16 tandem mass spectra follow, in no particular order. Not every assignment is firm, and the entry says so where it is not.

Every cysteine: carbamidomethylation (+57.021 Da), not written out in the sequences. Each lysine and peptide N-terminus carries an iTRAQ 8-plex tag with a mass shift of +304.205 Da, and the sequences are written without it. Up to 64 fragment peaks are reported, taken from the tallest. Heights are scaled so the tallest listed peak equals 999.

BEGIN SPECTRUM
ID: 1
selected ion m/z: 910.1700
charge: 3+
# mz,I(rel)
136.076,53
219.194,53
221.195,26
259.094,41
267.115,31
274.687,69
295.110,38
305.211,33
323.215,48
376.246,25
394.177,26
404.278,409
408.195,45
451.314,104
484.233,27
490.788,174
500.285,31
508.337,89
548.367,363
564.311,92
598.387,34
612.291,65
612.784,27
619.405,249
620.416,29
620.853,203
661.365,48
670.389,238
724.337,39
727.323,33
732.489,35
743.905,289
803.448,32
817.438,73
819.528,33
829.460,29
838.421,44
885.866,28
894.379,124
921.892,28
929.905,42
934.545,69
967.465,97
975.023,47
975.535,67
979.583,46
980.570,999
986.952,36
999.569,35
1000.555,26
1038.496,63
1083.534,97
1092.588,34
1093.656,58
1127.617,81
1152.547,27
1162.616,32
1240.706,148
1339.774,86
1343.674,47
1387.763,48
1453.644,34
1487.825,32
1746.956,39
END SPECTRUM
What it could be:
1. VPCPAGLQLVM(+15.99)FIPDFIGK selected as M+2 [99%]
Molecular formula: C113[13C]14H204N28[15N]2O31S2 | Calculated monoisotopic mass: 2725.5161 Da | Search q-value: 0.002 | Protein: GHMP kinase C-terminal domain-containing protein (PTTT1_LOCUS9432, A0A8J9X1K7) | Residues: 29-47
Peak annotations:
451.314  y1
508.337  y2
980.570  y6
490.788  y6++
1093.656  y7
1387.763  y9
743.905  y10++
404.278  b1
661.365  b3
829.460  b5
999.569  b7
1127.617  b8
1240.706  b9
1339.774  b10
1746.956  b13
267.115  int(M(+15.99)F-CO)
295.110  int(M(+15.99)F)
394.177  int(VM(+15.99)F)
408.195  int(M(+15.99)FI)
305.211  tag ion

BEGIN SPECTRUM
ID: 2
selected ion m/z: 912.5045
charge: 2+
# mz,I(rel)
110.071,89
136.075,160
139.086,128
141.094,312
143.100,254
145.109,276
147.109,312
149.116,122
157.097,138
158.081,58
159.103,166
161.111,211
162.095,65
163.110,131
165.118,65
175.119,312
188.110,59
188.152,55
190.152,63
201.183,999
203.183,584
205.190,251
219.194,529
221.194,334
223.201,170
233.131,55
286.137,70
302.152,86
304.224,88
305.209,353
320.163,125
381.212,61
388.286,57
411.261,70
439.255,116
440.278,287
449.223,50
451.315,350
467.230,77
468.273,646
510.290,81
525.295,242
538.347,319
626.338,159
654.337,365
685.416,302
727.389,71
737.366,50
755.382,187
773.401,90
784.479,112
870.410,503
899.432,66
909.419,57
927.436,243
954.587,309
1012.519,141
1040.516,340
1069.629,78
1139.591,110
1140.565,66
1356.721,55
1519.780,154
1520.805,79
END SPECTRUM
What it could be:
1. YGETN(+0.98)GLVFSK [99%]
Molecular formula: C69[13C]14H130N18[15N]2O25 | Calculated monoisotopic mass: 1822.9926 Da | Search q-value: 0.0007 | Protein: Photosystem II reaction center Psb28 protein (psb28, A0T0H5) | Residues: 103-113
Peak annotations:
451.315  y1
538.347  y2
685.416  y3
784.479  y4
954.587  y6
1356.721  y10
468.273  b1
525.295  b2
654.337  b3
755.382  b4
870.410  b5
927.436  b6
1040.516  b7
1139.591  b8
737.366  b4-H2O
909.419  b6-H2O
440.278  a1
626.338  a3
727.389  a4
899.432  a6
1012.519  a7
286.137  int(N(+0.98)GL)
136.075  Imm-Y
305.209  tag ion

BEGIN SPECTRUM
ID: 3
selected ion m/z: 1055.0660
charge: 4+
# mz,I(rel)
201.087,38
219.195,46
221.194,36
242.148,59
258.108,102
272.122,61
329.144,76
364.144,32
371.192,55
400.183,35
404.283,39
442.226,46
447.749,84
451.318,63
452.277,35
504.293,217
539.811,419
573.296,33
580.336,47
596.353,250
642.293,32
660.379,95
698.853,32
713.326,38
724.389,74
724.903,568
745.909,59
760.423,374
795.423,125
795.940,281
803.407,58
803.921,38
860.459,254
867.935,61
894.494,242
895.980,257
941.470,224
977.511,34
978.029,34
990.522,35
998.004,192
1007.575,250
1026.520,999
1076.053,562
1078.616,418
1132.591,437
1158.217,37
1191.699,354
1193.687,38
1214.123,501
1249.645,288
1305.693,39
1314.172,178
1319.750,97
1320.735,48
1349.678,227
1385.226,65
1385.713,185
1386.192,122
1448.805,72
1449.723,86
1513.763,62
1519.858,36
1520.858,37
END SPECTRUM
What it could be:
1. FQGSAVLALQEAAEAYLVGLFEDTNLCAIHAKR selected as M+3 [70%]
2. FQGSAVLALQEAAEAYLVGLFEDTN(+0.98)LCAIHAKR selected as M+2 [20%]
Either deamidation, or the instrument picked a heavier isotope.
Protein: Histone H3 (PTTT1_LOCUS54004, A0A8J9SK57) | Residues: 85-117
Peak annotations under the best match:
452.277  b1
580.336  b2
724.389  b4
795.423  b5
894.494  b6
1007.575  b7
1078.616  b8
1191.699  b9
1319.750  b10
1448.805  b11

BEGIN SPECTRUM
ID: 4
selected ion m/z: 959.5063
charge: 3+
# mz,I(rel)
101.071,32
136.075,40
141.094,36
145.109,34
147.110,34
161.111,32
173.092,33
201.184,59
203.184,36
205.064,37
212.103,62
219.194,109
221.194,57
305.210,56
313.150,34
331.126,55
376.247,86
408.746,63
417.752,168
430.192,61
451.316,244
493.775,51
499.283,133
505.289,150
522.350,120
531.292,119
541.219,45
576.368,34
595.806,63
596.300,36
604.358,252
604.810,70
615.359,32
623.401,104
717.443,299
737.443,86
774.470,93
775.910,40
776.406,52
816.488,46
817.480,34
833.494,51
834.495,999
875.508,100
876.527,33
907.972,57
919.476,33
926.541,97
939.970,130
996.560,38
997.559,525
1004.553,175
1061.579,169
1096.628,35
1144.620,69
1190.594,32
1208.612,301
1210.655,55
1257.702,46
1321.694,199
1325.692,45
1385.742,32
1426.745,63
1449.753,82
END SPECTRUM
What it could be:
1. AEVLGTEGM(+15.99)IQTDNVYPNTAK selected as M+1 [99%]
Molecular formula: C110[13C]14H203N31[15N]2O42S | Calculated monoisotopic mass: 2874.4894 Da | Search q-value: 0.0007 | Protein: Myo-inositol 2-dehydrogenase putative (PHATR_3639, B5Y3B2) | Residues: 253-273
Peak annotations:
451.316  y1
522.350  y2
623.401  y3
737.443  y4
834.495  y5
417.752  y5++
997.559  y6
499.283  y6++
1096.628  y7
1325.692  y9
1426.745  y10
907.972  y13++
376.247  b1
505.289  b2
604.358  b3
717.443  b4
774.470  b5
875.508  b6
1004.553  b7
1061.579  b8
1208.612  b9
1321.694  b10
1449.753  b11
816.488  y5-H2O
408.746  y5-H2O++
1190.594  b9-H2O
1257.702  b10-CH4SO
576.368  a3
173.092  int(TA)
205.064  int(GM(+15.99))
212.103  int(PN)
313.150  int(PNT)
331.126  int(TDN)
430.192  int(TDNV)
101.071  Imm-Q
136.075  Imm-Y
305.210  tag ion

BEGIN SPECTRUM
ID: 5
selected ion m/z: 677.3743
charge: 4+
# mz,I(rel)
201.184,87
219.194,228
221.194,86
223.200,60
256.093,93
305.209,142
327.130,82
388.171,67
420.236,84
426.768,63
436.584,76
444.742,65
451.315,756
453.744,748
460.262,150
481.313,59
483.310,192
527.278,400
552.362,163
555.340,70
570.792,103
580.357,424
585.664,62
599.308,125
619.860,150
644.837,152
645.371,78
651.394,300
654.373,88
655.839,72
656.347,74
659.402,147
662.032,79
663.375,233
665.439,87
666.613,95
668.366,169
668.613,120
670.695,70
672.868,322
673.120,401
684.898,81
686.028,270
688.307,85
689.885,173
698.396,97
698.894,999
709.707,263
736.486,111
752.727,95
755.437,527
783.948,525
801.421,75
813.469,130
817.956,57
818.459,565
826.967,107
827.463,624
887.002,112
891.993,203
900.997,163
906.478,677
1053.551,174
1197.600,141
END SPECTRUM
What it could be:
1. DKIGSESALGSFGT(-18.01)DAEK [50%]
2. DKIGSESALGSFGTD(-18.01)AEK [35%]
Positional isomers that this scan does not fully resolve.
Protein: Heat shock protein Hsp70 (HSP70F, B7GE61) | Residues: 636-653
Peak annotations under the best match:
451.315  y1
580.357  y2
651.394  y3
906.478  y6
453.744  y6++
1053.551  y7
527.278  y7++
570.792  y8++
1197.600  y9
599.308  y9++
655.839  y10++
420.236  b1
426.768  b2++
483.310  b3++
555.340  b5++
619.860  b6++
663.375  b7++
698.894  b8++
755.437  b9++
783.948  b10++
827.463  b11++
900.997  b12++
444.742  y6-H2O++
654.373  b7-H2O++
689.885  b8-H2O++
818.459  b11-H2O++
891.993  b12-H2O++
672.868  precursor-H2O++++
673.120  precursor-NH3++++
256.093  int(GT(-18.01)D)
327.130  int(GT(-18.01)DA)
305.209  tag ion

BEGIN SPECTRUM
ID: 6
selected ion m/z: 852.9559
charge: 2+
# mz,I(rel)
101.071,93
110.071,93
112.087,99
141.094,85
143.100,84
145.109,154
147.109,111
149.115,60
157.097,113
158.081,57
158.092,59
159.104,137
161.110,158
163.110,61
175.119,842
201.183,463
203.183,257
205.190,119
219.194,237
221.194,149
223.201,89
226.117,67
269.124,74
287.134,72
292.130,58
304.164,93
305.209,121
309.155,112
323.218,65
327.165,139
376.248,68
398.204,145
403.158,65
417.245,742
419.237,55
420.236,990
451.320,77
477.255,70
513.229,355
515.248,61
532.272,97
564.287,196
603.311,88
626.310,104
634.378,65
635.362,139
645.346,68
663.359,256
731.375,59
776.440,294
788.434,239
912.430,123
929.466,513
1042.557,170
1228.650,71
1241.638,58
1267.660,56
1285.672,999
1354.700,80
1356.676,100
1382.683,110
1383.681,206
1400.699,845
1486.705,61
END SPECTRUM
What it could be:
1. N(+0.98)GSVLPTQADIER [99%]
Molecular formula: C65[13C]7H121N20[15N]O26 | Calculated monoisotopic mass: 1703.8997 Da | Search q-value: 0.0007 | Protein: Geranylgeranyl diphosphate reductase, chloroplastic (PTTT1_LOCUS1495, A0A8J9T4A5) | Residues: 252-264
Peak annotations:
175.119  y1
304.164  y2
417.245  y3
532.272  y4
603.311  y5
731.375  y6
929.466  y8
1042.557  y9
1228.650  y11
1285.672  y12
420.236  b1
477.255  b2
564.287  b3
663.359  b4
776.440  b5
158.092  y1-NH3
287.134  y2-NH3
515.248  y4-NH3
912.430  y8-NH3
1267.660  y12-H2O
645.346  b4-H2O
635.362  a4
309.155  int(PTQ-H2O)
327.165  int(PTQ)
398.204  int(PTQA)
513.229  int(PTQAD)
626.310  int(PTQADI)
101.071  Imm-Q
112.087  Imm-R-NH3

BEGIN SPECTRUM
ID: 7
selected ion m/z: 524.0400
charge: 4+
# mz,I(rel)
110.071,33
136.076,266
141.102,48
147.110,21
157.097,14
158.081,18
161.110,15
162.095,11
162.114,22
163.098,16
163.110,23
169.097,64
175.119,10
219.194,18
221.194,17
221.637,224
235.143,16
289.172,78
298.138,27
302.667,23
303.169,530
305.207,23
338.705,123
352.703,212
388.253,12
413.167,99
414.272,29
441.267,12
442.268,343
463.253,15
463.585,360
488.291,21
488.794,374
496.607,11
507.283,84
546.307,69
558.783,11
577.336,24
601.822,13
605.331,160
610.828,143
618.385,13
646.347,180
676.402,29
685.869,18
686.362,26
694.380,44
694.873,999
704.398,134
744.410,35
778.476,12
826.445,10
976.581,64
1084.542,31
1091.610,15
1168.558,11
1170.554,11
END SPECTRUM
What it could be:
1. HYVPAEDPTGGGKR selected as M+1 [99%]
Molecular formula: C78[13C]14H146N26[15N]2O27 | Calculated monoisotopic mass: 2091.1323 Da | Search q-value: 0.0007 | Protein: HMG box domain-containing protein (PTTT1_LOCUS4182, A0A8J9TDQ7) | Residues: 36-49
Peak annotations:
175.119  y1
778.476  y5
976.581  y7
488.794  y7++
1091.610  y8
546.307  y8++
610.828  y9++
646.347  y10++
694.873  y11++
463.585  y11+++
744.410  y12++
496.607  y12+++
442.268  b1
221.637  b1++
605.331  b2
303.169  b2++
704.398  b3
352.703  b3++
558.783  b7++
601.822  y9-H2O++
685.869  y11-H2O++
686.362  y11-NH3++
414.272  a1
577.336  a2
676.402  a3
141.102  int(PA-CO)
169.097  int(PA)
298.138  int(PAE)
413.167  int(PAED)
110.071  Imm-H
136.076  Imm-Y

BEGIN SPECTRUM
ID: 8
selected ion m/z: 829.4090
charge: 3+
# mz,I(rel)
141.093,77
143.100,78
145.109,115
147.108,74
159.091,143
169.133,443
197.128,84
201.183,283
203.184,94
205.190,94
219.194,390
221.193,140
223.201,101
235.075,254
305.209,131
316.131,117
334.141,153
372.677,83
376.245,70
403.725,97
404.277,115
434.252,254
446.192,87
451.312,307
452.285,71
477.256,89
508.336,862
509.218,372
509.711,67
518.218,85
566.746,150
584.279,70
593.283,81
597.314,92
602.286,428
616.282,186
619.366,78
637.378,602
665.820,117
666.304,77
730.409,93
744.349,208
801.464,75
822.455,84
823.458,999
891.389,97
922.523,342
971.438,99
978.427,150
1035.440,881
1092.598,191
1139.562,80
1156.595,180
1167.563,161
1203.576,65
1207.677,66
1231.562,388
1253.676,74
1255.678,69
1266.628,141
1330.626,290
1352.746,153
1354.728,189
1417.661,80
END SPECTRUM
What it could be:
1. EYM(+31.99)MSGPVVSM(+15.99)VWEGK [45%]
2. EYMM(+31.99)SGPVVSM(+15.99)VWEGK [45%]
Positional isomers that this scan does not fully resolve.
Protein: Nucleoside diphosphate kinase (PTTT1_LOCUS2227, A0A8J9X2K0) | Residues: 56-71
Peak annotations under the best match:
451.312  y1
508.336  y2
637.378  y3
823.458  y4
922.523  y5
1156.595  y7
1255.678  y8
1354.728  y9
434.252  b1
597.314  b2
891.389  b4
978.427  b5
1035.440  b6
1231.562  b8
1330.626  b9
1417.661  b10
619.366  y3-H2O
403.725  y4-NH3++
1092.598  y7-CH4SO
1139.562  y7-NH3
169.133  int(PV-CO)
197.128  int(PV)
235.075  int(SM(+15.99))
316.131  int(VSM(+15.99)-H2O)
334.141  int(VSM(+15.99))
159.091  Imm-W
305.209  tag ion

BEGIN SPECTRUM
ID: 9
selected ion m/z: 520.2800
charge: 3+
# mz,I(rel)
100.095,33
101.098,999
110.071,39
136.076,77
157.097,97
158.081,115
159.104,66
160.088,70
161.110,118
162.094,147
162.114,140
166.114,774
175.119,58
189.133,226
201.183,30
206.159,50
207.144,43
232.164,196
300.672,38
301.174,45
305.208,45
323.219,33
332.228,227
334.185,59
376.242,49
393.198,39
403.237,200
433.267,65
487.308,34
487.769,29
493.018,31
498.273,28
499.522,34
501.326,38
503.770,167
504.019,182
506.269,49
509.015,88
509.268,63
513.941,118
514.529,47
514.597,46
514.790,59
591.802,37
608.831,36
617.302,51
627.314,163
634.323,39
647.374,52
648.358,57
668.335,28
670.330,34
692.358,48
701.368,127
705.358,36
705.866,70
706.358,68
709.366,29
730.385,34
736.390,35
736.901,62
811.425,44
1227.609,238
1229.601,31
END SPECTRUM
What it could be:
1. AGQSYLSTDRR selected as M+1 [99%]
Molecular formula: C58[13C]7H108N21[15N]O22 | Calculated monoisotopic mass: 1556.8214 Da | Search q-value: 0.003
Peak annotations:
175.119  y1
166.114  y2++
634.323  y5
591.802  y10++
376.242  b1
433.267  b2
648.358  b4
811.425  b5
1227.609  b9
692.358  b10++
617.302  y5-NH3
730.385  y6-NH3
513.941  precursor-H2O+++
136.076  Imm-Y

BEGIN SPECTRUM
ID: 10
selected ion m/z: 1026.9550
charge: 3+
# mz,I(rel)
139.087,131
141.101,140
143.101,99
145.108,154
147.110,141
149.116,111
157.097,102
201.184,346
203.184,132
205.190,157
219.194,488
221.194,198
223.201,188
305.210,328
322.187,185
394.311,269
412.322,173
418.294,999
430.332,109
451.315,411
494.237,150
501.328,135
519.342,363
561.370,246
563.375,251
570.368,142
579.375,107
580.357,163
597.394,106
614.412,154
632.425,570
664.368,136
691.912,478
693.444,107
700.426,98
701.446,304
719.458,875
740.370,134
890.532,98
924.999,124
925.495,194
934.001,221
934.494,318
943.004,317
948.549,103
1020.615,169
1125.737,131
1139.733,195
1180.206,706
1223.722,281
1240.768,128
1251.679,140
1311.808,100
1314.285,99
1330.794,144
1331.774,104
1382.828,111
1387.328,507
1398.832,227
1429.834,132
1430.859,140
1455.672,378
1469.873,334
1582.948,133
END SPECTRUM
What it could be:
1. LTISPPLLNELIASADKLEK selected as M+1 [99%]
Molecular formula: C119[13C]21H241N32[15N]3O40 | Calculated monoisotopic mass: 3076.8516 Da | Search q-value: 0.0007 | Protein: Transaldolase (PTTT1_LOCUS7228, A0A8J9X1Q8) | Residues: 168-187
Peak annotations:
451.315  y1
580.357  y2
693.444  y3
1125.737  y4
563.375  y4++
1240.768  y5
1311.808  y6
1398.832  y7
1469.873  y8
1582.948  y9
1180.206  y16++
1223.722  y17++
1330.794  y19++
418.294  b1
519.342  b2
632.425  b3
719.458  b4
1139.733  b8
1382.828  b10
1314.285  b19++
501.328  b2-H2O
614.412  b3-H2O
701.446  b4-H2O
1020.615  precursor-H2O+++
664.368  int(PPLLNE)
305.210  tag ion

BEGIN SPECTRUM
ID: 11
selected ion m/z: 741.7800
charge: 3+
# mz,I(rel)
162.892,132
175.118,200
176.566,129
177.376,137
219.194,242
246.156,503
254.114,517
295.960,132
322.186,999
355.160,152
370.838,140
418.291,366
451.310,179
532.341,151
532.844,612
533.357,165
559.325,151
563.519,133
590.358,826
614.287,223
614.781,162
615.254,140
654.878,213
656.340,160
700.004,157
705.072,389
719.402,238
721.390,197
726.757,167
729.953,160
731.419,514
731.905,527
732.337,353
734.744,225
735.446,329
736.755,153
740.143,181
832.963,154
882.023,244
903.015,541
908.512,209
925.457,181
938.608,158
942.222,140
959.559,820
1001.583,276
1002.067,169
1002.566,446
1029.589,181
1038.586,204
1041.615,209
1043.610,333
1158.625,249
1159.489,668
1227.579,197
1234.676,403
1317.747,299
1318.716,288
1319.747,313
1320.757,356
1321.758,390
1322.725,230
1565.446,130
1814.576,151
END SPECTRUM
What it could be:
1. IVKDDEEILVITAR selected as M+1 [99%]
Molecular formula: C85[13C]14H172N24[15N]2O30 | Calculated monoisotopic mass: 2221.3143 Da | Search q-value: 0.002 | Protein: DNA topoisomerase (ATP-hydrolyzing) (PTTT1_LOCUS42952, A0A8J9SGA2) | Residues: 759-772
Peak annotations:
175.118  y1
246.156  y2
1043.610  y9
1158.625  y10
903.015  y13++
418.291  b1
532.844  b4++
590.358  b5++
654.878  b6++
719.402  b7++
882.023  b10++
735.446  precursor-H2O+++

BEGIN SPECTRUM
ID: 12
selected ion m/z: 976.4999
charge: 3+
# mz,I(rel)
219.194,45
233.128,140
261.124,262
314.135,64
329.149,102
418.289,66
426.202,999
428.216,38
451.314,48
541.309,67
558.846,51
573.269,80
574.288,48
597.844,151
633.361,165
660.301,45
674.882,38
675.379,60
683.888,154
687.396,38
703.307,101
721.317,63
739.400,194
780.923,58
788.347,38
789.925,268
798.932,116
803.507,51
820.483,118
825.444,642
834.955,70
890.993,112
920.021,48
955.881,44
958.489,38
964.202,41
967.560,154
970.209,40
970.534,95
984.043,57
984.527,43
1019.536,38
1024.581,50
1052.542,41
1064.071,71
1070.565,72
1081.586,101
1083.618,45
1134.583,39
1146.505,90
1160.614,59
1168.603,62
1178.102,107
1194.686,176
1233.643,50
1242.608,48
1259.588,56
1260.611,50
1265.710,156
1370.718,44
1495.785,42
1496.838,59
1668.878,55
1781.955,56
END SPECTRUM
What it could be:
1. LAM(+15.99)LAFGGIATQ(+0.98)TALGEATQSFPYF selected as M+1 [90%]
Molecular formula: C128[13C]7H204N29[15N]O40S | Calculated monoisotopic mass: 2925.4777 Da | Protein: Protein fucoxanthin chl a/c protein (Lhcr11, B7GAS4) | Residues: 222-246
Peak annotations:
329.149  y2
426.202  y3
573.269  y4
660.301  y5
788.347  y6
1146.505  y10
1259.588  y11
418.289  b1
820.483  b5
967.560  b6
1024.581  b7
1081.586  b8
1194.686  b9
1265.710  b10
1495.785  b12

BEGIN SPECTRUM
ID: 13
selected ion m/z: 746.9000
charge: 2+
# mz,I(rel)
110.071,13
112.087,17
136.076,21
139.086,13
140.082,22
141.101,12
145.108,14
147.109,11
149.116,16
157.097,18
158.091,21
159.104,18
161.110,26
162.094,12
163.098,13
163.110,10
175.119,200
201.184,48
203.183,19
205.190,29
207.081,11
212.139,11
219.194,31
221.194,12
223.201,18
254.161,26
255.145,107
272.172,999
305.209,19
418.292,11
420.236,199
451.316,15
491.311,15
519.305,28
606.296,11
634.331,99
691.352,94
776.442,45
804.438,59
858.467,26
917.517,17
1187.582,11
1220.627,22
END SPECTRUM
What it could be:
1. DVDGILTSDPR selected as M+1 [99%]
Molecular formula: C56[13C]7H106N17[15N]O23 | Calculated monoisotopic mass: 1490.7883 Da | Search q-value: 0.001 | Protein: Aspartate kinase (A0A172E6T9) | Residues: 88-98
Peak annotations:
175.119  y1
272.172  y2
858.467  y8
420.236  b1
519.305  b2
634.331  b3
691.352  b4
804.438  b5
917.517  b6
1220.627  b9
158.091  y1-NH3
254.161  y2-H2O
255.145  y2-NH3
491.311  a2
776.442  a5
112.087  Imm-R-NH3
305.209  tag ion

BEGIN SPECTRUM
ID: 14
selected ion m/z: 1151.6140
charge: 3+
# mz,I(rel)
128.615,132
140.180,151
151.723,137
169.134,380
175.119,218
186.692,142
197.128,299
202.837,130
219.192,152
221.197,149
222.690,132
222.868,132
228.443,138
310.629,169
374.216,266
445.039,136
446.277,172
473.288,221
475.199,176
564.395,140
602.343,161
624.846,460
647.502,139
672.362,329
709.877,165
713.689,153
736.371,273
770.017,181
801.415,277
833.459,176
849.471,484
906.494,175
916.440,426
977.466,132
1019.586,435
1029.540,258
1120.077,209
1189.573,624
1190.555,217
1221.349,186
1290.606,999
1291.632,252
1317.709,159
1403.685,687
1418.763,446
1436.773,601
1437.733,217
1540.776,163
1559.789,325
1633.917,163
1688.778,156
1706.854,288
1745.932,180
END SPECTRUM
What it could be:
1. GIM(+15.99)NIGLQTSTPVIFGVLTCLDEAQVQAR selected as M+1 [99%]
Molecular formula: C143[13C]7H251N40[15N]O47S2 | Calculated monoisotopic mass: 3450.8158 Da | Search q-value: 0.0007 | Protein: 6,7-dimethyl-8-ribityllumazine synthase (PTTT1_LOCUS55569, A0A8J9U111) | Residues: 95-123
Peak annotations:
175.119  y1
374.216  y3
473.288  y4
801.415  y7
916.440  y8
1029.540  y9
1189.573  y10
1290.606  y11
1403.685  y12
1559.789  y14
1706.854  y15
849.471  b5
906.494  b6
1019.586  b7
1436.773  b11
1317.709  b10-H2O
1418.763  b11-H2O
169.134  int(PV-CO)
197.128  int(PV)

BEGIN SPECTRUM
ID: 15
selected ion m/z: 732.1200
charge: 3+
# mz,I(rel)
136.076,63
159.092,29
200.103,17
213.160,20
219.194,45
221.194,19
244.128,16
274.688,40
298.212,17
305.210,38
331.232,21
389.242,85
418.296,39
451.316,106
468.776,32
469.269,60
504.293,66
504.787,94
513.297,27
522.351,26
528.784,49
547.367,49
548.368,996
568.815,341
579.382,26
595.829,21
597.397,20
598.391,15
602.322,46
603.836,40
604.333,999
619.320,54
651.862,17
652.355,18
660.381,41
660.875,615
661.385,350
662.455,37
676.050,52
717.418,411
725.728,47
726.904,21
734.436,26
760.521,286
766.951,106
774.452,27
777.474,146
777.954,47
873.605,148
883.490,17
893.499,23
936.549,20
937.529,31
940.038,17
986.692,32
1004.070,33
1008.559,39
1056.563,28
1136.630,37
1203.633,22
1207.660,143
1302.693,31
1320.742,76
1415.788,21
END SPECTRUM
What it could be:
1. LGVQ(+0.98)AYAQALLVIPK selected as M+1 [90%]
Molecular formula: C89[13C]14H173N23[15N]2O26 | Calculated monoisotopic mass: 2192.3394 Da | Protein: Uncharacterized protein (PTTT1_LOCUS22563, A0A8J9X3V6) | Residues: 268-282
Peak annotations:
451.316  y1
548.368  y2
274.688  y2++
331.232  y3++
760.521  y4
873.605  y5
986.692  y6
418.296  b1
937.529  b6
1008.559  b7
1136.630  b8
1207.660  b9
1320.742  b10
298.212  int(ALL)
136.076  Imm-Y
305.210  tag ion

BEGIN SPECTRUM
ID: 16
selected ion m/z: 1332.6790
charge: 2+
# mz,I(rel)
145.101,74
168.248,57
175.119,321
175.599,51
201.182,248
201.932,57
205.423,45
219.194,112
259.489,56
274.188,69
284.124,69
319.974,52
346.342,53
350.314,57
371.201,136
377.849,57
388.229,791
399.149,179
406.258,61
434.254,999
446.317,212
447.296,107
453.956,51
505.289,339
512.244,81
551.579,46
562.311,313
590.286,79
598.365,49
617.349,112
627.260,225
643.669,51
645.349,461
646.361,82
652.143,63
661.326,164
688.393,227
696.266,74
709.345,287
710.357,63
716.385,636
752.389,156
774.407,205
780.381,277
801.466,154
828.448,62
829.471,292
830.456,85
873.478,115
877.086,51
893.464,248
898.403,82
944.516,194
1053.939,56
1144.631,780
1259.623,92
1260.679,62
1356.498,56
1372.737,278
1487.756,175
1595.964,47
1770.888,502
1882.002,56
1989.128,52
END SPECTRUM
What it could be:
1. EAGM(+15.99)ALPGEDIDSLAVLASDNVR selected as M+1 [99%]
Molecular formula: C105[13C]7H187N30[15N]O41S | Calculated monoisotopic mass: 2662.3427 Da | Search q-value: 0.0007 | Protein: Uncharacterized protein (PHATRDRAFT_50451, B7GE59) | Residues: 257-279
Peak annotations:
175.119  y1
274.188  y2
388.229  y3
590.286  y5
661.326  y6
774.407  y7
873.478  y8
944.516  y9
1144.631  y11
1372.737  y13
1487.756  y14
1770.888  y17
434.254  b1
505.289  b2
562.311  b3
709.345  b4
780.381  b5
893.464  b6
371.201  y3-NH3
645.349  b4-CH4SO
716.385  b5-CH4SO
829.471  b6-CH4SO
406.258  a1
752.389  a5
284.124  int(PGE)
399.149  int(PGED)
627.260  int(PGEDID)

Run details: The sample is from Phaeodactylum tricornutum. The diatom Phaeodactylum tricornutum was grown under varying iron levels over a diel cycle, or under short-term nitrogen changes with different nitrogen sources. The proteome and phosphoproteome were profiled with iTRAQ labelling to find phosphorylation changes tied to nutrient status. The protease here was trypsin. Instrument | LTQ Orbitrap Velos.